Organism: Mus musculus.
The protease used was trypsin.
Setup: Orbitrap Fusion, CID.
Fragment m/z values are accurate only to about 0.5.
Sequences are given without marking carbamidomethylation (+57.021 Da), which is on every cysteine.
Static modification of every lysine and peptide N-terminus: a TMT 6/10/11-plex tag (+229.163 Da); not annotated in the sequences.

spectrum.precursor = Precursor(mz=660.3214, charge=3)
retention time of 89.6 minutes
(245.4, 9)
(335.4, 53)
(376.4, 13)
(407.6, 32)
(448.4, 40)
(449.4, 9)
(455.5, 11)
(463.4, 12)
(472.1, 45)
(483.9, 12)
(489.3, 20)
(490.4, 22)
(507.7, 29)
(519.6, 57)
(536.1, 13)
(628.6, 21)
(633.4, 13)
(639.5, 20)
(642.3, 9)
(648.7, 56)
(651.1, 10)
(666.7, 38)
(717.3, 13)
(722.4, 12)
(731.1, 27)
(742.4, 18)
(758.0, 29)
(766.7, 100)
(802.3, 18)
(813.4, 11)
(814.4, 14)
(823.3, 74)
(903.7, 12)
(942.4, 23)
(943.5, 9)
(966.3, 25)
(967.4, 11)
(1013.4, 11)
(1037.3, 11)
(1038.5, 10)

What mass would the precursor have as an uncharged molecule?
By the relation M = (m/z − 1.00728) × 3, M is 1977.942 Da.

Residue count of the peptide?
16 residues.

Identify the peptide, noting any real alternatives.
#1 GVEINAEAGNM(ox)EAICR (99%)

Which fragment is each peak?
y2 335.4, b6++ 407.6, y3 448.4, y3 13C 449.4, y7++ 455.5, b7++ 472.1, y8++ 483.9, b8++ 507.7, y9++ or y4 519.6, b9++ 536.1, b4 628.6, y5 648.7, b11++ 666.7, b12++ 731.1, b5 742.4, b13++ 766.7, b14++ 823.3

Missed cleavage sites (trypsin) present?
Missed cleavages: none.